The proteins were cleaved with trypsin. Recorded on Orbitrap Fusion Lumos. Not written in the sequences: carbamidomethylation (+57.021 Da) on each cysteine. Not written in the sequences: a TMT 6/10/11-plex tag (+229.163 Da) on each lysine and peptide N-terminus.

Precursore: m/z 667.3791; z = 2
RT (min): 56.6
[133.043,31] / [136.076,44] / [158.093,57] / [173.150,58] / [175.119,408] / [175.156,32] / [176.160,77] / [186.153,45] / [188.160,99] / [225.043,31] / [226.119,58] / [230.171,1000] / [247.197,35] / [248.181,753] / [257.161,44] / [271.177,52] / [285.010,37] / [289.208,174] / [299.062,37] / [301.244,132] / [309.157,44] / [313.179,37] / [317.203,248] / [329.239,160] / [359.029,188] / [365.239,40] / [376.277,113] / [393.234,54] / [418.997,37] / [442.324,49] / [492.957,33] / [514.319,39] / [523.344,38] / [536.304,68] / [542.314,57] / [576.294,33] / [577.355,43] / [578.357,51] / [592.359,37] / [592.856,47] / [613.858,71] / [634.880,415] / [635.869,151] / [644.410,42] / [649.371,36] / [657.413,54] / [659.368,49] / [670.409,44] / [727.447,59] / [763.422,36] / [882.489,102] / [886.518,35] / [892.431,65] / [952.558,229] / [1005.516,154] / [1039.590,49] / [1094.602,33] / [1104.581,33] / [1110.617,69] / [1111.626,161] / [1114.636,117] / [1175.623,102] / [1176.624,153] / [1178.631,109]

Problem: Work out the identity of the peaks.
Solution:
* 175.119 = y1 +R
* 576.294 = y5
* 892.431 = y8 +TNT
* 1005.516 = y9 +L
* 329.239 = b1 +V
* 442.324 = b2 +L
* 657.413 = b4 +TN
* 886.518 = b7 +TAG
* 158.093 = y1-NH3
* 271.177 = y2-NH3
* 301.244 = a1
* 133.043 = imm C(cam)
* 230.171 = intact tag

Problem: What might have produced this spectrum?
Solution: VLTNTAGCLR
Estimated probability: 0.99

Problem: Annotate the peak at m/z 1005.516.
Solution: m/z 1005.516: y9, the last 9 residues (LTNTAGCLR), charge 1+.